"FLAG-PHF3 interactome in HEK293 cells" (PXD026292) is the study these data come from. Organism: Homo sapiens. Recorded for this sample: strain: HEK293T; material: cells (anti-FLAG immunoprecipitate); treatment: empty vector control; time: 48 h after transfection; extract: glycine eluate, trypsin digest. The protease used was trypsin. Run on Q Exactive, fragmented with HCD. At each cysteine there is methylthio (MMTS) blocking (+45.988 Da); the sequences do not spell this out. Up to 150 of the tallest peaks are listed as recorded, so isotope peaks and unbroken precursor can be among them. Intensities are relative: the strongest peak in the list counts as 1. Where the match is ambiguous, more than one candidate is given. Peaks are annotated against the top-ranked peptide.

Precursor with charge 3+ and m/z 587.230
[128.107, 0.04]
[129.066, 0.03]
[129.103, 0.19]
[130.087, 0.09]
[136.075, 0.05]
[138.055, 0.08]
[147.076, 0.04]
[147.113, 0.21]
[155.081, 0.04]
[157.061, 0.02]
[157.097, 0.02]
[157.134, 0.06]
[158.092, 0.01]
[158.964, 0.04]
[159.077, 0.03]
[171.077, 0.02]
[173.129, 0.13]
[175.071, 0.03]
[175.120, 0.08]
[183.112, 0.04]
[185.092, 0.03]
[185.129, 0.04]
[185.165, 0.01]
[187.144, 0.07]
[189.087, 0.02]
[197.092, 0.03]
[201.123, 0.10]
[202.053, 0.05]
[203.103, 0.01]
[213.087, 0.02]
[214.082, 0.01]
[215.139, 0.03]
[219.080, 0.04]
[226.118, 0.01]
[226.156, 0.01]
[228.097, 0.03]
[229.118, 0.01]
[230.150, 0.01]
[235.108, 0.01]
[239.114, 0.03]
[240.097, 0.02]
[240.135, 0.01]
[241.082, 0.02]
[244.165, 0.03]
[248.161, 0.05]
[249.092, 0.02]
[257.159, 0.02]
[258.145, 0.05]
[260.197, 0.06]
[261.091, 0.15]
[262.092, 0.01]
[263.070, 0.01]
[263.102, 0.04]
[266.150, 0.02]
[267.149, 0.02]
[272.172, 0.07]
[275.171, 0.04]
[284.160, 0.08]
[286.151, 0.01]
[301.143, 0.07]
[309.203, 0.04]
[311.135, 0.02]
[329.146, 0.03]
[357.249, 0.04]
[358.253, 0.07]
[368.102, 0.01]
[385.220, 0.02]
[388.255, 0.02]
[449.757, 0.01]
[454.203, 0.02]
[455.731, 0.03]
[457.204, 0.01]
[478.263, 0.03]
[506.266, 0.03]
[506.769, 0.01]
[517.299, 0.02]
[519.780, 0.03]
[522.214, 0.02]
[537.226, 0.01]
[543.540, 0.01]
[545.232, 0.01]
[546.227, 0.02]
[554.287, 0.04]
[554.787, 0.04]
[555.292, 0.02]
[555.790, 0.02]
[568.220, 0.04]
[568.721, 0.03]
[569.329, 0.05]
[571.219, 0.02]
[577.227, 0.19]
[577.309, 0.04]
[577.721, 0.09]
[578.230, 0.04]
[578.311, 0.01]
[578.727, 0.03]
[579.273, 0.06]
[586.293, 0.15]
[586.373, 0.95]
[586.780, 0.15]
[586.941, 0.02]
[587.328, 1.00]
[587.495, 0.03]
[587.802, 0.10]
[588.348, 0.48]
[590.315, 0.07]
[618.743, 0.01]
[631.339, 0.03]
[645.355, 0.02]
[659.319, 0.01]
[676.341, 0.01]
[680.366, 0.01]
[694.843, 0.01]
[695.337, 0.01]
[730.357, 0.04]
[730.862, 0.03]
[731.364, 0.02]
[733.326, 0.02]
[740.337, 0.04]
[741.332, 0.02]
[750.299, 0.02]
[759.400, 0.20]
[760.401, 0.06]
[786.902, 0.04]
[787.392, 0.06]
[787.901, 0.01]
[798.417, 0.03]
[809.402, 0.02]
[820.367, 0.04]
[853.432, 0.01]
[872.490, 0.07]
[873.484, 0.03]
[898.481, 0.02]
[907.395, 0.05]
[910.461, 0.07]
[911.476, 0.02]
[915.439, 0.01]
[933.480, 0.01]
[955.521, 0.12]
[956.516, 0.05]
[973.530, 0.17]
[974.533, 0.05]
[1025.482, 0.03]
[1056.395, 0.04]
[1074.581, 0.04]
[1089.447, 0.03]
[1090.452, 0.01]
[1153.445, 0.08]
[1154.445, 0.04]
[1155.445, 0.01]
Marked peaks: y1 +K at 147.113, y2 +T at 248.161, y3 +H at 385.220, y6 +M(ox)SN at 733.326, y7 +S at 820.367, y8 +S at 907.395, y8++ at 454.203, y9 +C at 1056.395, y10 +P at 1153.445, y10++ at 577.227, y14++ at 750.299, b2 +(ac)-AM(ox) at 261.091, y1-H2O at 129.103, y1-NH3 at 130.087, y2-H2O at 230.150, y10-CH4SO at 1089.447, y10-H2O++ at 568.220, y11-H2O++ at 618.743, b2-CH4SO at 197.092, b2 isotope at 262.092, y10-H2O++ isotope at 568.721, y10-CH4SO isotope at 1090.452, y10 isotope at 1154.445, y10 2nd isotope at 1155.445
Potential peptides:
1) (ac)-AM(ox)TGSTPCSSM(ox)SNHTK, probability 99%
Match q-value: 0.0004 | Protein: Serine/threonine-protein kinase 38 (STK38, Q15208) | Taxon: Homo sapiens | Neutral mass: 1758.668 Da | Stretches of unproven order: A1-M2, T3-T6, M11-N13